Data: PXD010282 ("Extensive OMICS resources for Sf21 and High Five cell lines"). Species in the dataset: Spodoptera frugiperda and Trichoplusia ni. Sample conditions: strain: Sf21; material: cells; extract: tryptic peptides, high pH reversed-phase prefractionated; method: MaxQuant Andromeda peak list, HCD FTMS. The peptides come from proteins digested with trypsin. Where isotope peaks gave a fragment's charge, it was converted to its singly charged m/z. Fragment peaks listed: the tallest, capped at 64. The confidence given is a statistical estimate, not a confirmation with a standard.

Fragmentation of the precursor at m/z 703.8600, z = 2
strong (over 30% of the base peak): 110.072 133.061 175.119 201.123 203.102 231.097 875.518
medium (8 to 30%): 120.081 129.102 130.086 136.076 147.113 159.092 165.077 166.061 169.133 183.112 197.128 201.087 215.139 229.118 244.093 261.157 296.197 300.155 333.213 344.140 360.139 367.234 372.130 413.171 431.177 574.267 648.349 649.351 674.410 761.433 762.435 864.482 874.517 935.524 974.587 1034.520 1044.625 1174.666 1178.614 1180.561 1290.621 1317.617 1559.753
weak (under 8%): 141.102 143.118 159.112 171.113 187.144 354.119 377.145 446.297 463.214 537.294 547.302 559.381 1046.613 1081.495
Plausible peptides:
#1 DIDQAW[+3.9949]DLISVK	90%
PTMs: oxidation to kynurenine on W6 | Elemental formula: C62H99N15O22 | Intensity explained: 26% | Bonds covered: 8 of 11 | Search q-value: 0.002 | Residues the ladder does not order: D1-I2, D3-Q4, S10-V11
Annotated peaks:
* 129.102 = y_1-H2O
* 130.086 = y_1-NH3
* 147.113 = y_1
* 159.092 = immonium W
* 201.123 = a_2
* 229.118 = b_2
* 333.213 = y_3
* 377.145 = int(AW[+3.9949]D)
* 446.297 = y_4
* 559.381 = y_5
* 674.410 = y_6
* 864.482 = y_7
* 935.524 = y_8
* 1178.614 = y_10